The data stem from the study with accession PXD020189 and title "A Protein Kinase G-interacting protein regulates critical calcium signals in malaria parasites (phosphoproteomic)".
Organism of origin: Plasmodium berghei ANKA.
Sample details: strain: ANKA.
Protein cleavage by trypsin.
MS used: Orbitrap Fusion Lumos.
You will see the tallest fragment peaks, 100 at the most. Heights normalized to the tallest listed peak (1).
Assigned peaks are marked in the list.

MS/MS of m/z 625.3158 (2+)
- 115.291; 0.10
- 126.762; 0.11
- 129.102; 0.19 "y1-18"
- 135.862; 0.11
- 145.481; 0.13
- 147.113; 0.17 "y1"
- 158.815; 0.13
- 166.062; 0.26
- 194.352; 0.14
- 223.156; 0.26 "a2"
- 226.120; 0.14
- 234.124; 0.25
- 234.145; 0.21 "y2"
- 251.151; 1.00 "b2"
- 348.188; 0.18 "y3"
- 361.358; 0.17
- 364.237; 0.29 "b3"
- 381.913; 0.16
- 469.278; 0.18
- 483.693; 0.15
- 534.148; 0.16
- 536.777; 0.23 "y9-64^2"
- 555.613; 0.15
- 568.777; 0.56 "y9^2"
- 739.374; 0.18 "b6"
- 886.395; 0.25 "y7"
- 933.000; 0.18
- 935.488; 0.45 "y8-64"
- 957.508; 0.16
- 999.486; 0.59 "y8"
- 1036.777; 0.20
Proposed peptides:
  LHLM(+15.99)DIYNSK - 99%
Error: -0.2 ppm; Bond coverage: 7 of 9; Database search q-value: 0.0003; Source protein: Clathrin heavy chain (PBANKA_1434700, A0A509ARS1); Location: 246-255; Organism: Plasmodium berghei; Precursor neutral mass: 1248.617 Da